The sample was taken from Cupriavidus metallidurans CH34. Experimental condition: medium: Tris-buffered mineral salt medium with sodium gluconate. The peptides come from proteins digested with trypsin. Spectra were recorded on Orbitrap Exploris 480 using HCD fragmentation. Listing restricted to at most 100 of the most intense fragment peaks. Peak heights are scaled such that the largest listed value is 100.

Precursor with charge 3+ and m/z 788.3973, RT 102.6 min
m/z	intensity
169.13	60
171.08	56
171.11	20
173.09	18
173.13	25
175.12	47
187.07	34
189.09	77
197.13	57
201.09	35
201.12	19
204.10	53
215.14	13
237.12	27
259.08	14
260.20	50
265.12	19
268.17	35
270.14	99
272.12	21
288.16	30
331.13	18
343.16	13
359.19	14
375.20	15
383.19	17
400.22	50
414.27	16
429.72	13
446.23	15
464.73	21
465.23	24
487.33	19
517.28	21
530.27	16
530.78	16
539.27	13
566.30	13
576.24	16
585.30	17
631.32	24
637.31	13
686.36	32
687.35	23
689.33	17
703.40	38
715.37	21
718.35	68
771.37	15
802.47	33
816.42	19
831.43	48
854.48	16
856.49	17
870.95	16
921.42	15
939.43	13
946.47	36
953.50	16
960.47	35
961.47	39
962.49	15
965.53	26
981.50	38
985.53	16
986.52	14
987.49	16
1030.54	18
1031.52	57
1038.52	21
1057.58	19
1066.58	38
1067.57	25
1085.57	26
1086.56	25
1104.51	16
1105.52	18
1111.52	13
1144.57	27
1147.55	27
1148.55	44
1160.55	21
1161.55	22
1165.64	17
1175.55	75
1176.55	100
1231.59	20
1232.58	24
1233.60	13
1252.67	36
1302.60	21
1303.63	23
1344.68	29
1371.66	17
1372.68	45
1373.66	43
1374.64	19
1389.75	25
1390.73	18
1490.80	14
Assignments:
  270.14 b3-H2O
  189.09 b2
  171.08 b2-H2O
  260.20 y2
  1066.58 y9
  703.40 y6
  1252.67 y11
  802.47 y7
  686.36 y6-NH3
  288.16 b3
  965.53 y8
  1389.75 y12
  1038.52 y18++
  487.33 y4
  331.13 int(TDN)
  1165.64 y10
  870.95 y15++
  359.19 b4
  1490.80 y13
  1111.52 b10
Best match: STVATYSYTHSVTYVTDNILK (99%)
Modifications: none | Chemical formula: C106H163N25O36 | Calculated mass: 2362.1693 Da | Mass error: +0.3 ppm | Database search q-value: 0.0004 | Observed mass: 2362.170 Da